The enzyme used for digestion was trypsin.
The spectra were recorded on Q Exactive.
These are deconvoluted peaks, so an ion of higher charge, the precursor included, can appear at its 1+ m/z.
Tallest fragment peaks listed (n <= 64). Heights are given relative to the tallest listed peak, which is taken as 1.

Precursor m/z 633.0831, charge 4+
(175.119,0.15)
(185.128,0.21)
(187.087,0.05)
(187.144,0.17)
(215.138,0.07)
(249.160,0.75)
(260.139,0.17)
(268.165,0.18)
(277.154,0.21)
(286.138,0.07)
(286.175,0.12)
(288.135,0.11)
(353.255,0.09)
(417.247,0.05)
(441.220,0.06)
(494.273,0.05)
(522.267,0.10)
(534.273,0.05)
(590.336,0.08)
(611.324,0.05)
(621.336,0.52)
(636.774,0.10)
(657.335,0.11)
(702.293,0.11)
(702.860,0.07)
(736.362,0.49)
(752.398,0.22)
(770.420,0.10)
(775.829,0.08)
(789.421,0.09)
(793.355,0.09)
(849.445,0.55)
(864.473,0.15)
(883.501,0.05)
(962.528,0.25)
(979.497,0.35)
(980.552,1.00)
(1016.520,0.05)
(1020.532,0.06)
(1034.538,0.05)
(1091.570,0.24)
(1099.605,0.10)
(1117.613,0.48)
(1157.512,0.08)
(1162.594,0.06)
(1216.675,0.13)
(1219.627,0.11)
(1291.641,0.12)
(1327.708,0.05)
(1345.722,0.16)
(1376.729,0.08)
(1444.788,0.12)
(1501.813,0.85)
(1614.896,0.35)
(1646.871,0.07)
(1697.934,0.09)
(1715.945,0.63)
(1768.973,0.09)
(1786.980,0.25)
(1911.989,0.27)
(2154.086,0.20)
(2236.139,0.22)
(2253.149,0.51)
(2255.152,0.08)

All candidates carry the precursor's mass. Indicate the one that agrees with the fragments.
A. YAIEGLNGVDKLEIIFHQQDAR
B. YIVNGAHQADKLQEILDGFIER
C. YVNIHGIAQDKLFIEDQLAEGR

YIVNGAHQADKLQEILDGFIER, labeled B. Match counts for b and y ions: 3 for A, 15 for B and 3 for C.

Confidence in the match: 99%
Peak labels:
175.119 → y1
249.160 → a2
277.154 → b2
286.138 → internal LDG
417.247 → y3
621.336 → y5
736.362 → y6
789.421 → y21+++
849.445 → y7
962.528 → y8
1020.532 → y18++
1091.570 → y9
1219.627 → y10
1646.871 → y14
1911.989 → y16
2154.086 → y19
2236.139 → y20-NH3
2253.149 → y20